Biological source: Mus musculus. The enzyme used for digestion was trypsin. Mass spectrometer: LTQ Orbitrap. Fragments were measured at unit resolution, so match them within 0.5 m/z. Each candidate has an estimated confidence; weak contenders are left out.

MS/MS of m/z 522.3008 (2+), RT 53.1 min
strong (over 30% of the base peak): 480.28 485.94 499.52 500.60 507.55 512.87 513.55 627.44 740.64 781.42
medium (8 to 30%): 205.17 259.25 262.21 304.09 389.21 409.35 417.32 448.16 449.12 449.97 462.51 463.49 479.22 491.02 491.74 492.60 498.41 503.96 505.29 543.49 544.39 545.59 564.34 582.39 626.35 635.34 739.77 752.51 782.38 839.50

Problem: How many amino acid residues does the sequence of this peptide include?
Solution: 10 amino acid residues.

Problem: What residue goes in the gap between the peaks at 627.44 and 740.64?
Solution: The separation is 113.20, consistent with leucine or isoleucine (L/I) at residue mass 113.08.

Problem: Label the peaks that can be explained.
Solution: {"205.17": "b2", "304.09": "b3", "389.21": "a4", "409.35": "y4", "417.32": "b4", "480.28": "y5", "512.87": "precursor-H2O^2", "564.34": "b5", "627.44": "y6", "635.34": "b6", "740.64": "y7", "839.50": "y8"}

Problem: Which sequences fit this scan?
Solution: FGVIFAGAQK[+6.0201] (0.99)

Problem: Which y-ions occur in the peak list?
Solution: y4, y5, y6, y7 and y8.

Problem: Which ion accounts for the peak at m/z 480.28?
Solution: The peak at m/z 480.28 is y5: the last 5 residues (AGAQK), charge 1+.

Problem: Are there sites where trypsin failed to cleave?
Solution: No, none.

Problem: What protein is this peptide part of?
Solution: Phosphoserine aminotransferase (Psat1, Q99K85), residues 191 to 200.